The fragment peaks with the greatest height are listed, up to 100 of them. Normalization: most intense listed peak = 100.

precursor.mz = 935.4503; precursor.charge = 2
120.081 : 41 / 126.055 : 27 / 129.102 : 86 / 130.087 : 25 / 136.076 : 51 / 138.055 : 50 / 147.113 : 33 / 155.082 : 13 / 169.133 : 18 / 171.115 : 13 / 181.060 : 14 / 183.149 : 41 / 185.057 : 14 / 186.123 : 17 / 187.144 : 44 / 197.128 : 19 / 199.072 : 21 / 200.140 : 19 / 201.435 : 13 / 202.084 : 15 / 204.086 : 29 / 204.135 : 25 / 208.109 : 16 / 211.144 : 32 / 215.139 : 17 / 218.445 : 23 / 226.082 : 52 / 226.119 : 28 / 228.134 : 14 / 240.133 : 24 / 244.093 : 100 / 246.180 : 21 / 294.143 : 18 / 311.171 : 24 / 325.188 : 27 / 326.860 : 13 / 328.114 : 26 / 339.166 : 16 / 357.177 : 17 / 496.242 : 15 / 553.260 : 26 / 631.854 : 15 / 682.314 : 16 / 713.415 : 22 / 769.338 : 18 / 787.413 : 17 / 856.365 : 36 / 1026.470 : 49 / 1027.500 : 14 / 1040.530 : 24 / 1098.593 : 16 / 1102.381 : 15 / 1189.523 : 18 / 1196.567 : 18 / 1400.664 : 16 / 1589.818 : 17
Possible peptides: {"ENINPLYGISSEGYEGK": "very high"}
Monoisotopic mass: 1868.8792 Da | Mass error: +3.6 ppm | Bonds covered: 11 of 16 | Measured neutral mass: 1868.886 Da
What each peak is: 244.09 is b(2); 129.10 is y(1)-H2O; 226.08 is b(2)-H2O; 136.08 is imm Y; 1026.47 is y(10); 856.37 is y(8); 147.11 is y(1); 325.19 is internal INP; 553.26 is y(5); 130.09 is y(1)-NH3; 204.14 is y(2); 1189.52 is y(11); 769.34 is y(7); 186.12 is y(2)-H2O; 357.18 is b(3); 682.31 is y(6); 339.17 is b(3)-H2O; 496.24 is y(4)

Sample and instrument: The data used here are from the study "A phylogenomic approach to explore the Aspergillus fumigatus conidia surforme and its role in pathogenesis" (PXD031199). Recorded for this sample: material: conidial surface peptides (trypsin shaving); medium: potato dextrose agar. The digest was prepared with trypsin. Mass spectrometer: Q Exactive HF.